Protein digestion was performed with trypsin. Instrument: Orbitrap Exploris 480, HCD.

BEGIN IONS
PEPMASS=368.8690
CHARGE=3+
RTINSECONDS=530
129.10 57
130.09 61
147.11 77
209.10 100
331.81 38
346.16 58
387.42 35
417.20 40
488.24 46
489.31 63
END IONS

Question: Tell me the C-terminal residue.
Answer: Lysine, i.e. K.

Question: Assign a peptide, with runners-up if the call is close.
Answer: AHHAAQAASIK
Estimated confidence: secure

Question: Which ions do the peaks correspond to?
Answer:
209.10: b2
147.11: y1
489.31: y5
130.09: y1-NH3
346.16: b3
129.10: y1-H2O
488.24: b5
417.20: b4

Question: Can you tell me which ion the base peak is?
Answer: m/z 209.10 corresponds to b2, i.e. the first 2 residues (AH), charge 1+.

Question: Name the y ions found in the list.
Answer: y1 and y5.